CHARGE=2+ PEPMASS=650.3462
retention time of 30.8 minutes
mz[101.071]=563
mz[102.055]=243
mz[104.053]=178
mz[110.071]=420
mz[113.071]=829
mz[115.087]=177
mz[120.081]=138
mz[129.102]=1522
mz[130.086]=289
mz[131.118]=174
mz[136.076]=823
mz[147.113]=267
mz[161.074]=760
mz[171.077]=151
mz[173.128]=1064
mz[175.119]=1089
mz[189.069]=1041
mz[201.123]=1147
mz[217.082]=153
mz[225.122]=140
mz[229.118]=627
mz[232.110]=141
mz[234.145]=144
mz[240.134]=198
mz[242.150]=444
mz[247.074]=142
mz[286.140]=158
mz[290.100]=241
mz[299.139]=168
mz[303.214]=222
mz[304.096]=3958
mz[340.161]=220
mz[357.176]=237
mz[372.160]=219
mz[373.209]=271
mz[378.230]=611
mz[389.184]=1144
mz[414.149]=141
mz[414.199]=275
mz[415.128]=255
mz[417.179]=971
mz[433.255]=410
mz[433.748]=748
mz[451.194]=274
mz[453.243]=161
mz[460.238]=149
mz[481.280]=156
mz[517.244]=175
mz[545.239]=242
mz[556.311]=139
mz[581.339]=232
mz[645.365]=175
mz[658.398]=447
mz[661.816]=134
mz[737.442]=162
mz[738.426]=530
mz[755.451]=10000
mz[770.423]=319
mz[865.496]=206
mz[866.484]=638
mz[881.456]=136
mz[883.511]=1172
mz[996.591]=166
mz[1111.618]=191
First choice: GMDLQPGNALKR [99%]
Modified residues: none | Elemental formula: C54H94N18O17S | Matched intensity: 72% | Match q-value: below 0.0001 | Species: Homo sapiens | Precursor neutral mass: 1298.678 Da | Order taken from the database: G1-M2, G7-L10
Annotation: 175.119 [y1+] | 303.214 [y2+] | 658.398 [y6+] | 755.451 [y7+] | 378.230 [y7++] | 883.511 [y8+] | 996.591 [y9+] | 1111.618 [y10+] | 556.311 [y10++] | 189.069 [b2+] | 304.096 [b3+] | 417.179 [b4+] | 545.239 [b5+] | 738.426 [y7-NH3+] | 866.484 [y8-NH3+] | 433.748 [y8-NH3++] | 161.074 [a2+] | 389.184 [a4+] | 517.244 [a5+] | 201.123 [int DL-CO] | 229.118 [int DL] | 242.150 [int LQ] | 247.074 [int MD] | 340.161 [int PGNA] | 357.176 [int DLQ] | 453.243 [int PGNAL] | 581.339 [int PGNALK] | 101.071 [imm. Q] | 104.053 [imm. M]

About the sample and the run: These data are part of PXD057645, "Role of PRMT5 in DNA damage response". The sample is from Homo sapiens. Proteins were subjected to digestion with trypsin. Spectra from Orbitrap Exploris 240, fragmentation method HCD.